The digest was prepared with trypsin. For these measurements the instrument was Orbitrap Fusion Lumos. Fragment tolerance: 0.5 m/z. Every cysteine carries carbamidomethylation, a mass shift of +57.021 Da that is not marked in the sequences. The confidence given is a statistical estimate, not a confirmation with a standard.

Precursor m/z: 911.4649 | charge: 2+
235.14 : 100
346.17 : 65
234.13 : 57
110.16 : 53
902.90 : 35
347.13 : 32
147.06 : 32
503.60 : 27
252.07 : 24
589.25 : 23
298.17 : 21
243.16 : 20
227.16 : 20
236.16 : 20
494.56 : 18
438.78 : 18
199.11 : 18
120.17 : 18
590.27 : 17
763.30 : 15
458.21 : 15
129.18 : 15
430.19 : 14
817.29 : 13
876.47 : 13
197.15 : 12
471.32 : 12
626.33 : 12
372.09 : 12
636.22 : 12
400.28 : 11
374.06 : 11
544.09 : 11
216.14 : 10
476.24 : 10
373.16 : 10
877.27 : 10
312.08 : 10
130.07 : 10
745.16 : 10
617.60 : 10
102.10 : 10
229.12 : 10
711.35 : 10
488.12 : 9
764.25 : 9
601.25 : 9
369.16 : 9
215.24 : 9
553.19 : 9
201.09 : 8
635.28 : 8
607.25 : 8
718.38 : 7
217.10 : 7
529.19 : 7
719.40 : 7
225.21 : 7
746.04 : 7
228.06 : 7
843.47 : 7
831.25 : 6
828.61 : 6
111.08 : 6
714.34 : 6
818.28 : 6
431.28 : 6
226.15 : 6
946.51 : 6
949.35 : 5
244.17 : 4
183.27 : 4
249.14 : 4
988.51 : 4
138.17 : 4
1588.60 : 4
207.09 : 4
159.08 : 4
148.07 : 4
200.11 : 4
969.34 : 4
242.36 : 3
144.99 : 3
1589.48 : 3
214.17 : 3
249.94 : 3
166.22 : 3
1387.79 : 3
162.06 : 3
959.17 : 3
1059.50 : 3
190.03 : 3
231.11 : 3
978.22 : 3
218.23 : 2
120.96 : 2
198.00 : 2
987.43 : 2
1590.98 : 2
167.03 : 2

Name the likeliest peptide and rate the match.
HPEAAQEIEVELELSK - secure

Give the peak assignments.
129.18 -> y1-H2O; 147.06 -> y1; 207.09 -> a2; 216.14 -> y2-H2O; 234.13 -> y2; 235.14 -> b2; 346.17 -> b3-H2O; 438.78 -> b8^2+; 458.21 -> y4-H2O; 476.24 -> y4; 488.12 -> b5-H2O; 589.25 -> y5; 718.38 -> y6; 745.16 -> b7-H2O; 763.30 -> b7; 764.25 -> b7 isotope; 817.29 -> y7; 818.28 -> y7 isotope; 876.47 -> b8; 902.90 -> p-H2O^2+; 946.51 -> y8; 987.43 -> b9-H2O; 988.51 -> b9-NH3; 1059.50 -> y9; 1387.79 -> y12; 1588.60 -> b14; 1589.48 -> b14 isotope

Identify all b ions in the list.
b2, b7, b8 and b14.

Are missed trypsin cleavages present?
The peptide contains none.